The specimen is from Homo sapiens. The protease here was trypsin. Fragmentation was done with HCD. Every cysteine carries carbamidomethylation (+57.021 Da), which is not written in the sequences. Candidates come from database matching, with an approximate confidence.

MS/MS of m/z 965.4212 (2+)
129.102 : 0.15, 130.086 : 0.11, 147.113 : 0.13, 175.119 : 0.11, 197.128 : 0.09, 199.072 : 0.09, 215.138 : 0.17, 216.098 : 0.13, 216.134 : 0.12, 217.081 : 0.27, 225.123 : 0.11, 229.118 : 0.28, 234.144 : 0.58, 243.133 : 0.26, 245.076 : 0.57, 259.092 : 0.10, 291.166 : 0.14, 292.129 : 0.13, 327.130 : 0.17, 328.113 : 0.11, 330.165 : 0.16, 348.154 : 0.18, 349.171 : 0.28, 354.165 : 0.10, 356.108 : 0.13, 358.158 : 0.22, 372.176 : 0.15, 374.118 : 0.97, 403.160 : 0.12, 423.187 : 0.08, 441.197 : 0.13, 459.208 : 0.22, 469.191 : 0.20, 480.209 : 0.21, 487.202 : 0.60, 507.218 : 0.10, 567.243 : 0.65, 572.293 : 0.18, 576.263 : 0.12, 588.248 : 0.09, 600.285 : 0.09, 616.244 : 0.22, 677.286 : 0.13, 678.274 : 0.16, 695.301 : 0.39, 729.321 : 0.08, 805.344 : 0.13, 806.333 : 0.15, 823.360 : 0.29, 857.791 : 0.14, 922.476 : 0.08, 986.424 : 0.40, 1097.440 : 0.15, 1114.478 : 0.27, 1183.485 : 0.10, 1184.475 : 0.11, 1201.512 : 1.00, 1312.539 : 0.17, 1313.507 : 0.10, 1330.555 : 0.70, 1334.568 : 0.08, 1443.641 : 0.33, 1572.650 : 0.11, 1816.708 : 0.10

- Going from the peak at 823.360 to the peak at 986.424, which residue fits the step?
  The residue mass of tyrosine (Y) is 163.063, which matches the gap of 163.064.

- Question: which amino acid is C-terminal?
  Lysine (K).

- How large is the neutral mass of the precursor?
  Neutral mass: 1928.828 Da; formula: (m/z − 1.00728) × 2.

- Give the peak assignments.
  147.113 y1; 234.144 y2; 349.171 y3; 480.209 y4; 567.243 y5; 695.301 y6; 823.360 y7; 986.424 y8; 1114.478 y9; 1201.512 y10; 1330.555 y11; 1443.641 y12; 229.118 b2; 358.158 b3; 487.202 b4; 600.285 b5; 729.321 b6; 129.102 y1-H2O; 130.086 y1-NH3; 216.134 y2-H2O; 677.286 y6-H2O; 678.274 y6-NH3; 805.344 y7-H2O; 806.333 y7-NH3; 1184.475 y10-NH3; 1312.539 y11-H2O; 469.191 b4-H2O; 330.165 a3; 459.208 a4; 572.293 a5; 199.072 internal ES-H2O; 215.138 internal EL-CO; 216.098 internal SQ; 217.081 internal ES; 225.123 internal EL-H2O; 243.133 internal EL; 245.076 internal N(+0.98)E; 259.092 internal EE; 292.129 internal QY; 354.165 internal EEL-H2O; 356.108 internal N(+0.98)EE-H2O; 372.176 internal EEL; 374.118 internal N(+0.98)EE; 507.218 internal SQYQ

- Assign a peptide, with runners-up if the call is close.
  IN(+0.98)EELESQYQQSMDSK 0.99